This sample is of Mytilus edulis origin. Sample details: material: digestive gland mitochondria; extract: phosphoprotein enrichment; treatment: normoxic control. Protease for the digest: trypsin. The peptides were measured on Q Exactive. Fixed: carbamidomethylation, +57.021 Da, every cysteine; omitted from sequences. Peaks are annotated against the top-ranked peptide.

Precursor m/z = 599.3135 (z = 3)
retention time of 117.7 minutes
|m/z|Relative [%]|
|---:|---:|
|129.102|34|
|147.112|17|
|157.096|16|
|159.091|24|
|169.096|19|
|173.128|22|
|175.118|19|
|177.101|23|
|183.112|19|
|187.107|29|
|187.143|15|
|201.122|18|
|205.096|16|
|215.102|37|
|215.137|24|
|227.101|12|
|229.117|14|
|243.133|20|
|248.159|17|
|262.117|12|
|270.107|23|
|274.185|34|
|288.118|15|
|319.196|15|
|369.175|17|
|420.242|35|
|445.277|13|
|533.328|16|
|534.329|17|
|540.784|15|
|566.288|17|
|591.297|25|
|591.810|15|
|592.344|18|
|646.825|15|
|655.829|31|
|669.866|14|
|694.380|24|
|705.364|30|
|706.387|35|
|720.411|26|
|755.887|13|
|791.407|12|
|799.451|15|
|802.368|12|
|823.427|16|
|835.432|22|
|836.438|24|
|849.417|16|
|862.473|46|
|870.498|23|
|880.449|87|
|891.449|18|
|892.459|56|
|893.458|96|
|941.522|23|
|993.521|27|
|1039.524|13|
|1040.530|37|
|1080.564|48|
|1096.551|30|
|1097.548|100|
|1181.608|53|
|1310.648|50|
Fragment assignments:
y1	147.112
y4	445.277
y5	592.344
y6	706.387
y8	862.473
y13(2+)	705.364
b2	229.117
y1-H2O	129.102
b4-H2O	369.175
a2	201.122
Assignment: LN(deam)TGDAFTLGVNFAQVK, fairly high
Mass error: +1.9 ppm
Intensity explained: 14%
Bonds covered: 7 of 16
Taxon: Mytilus edulis
Order taken from the database: L1-N2, T3-G4, D5-L9, G10-V11, A14-V16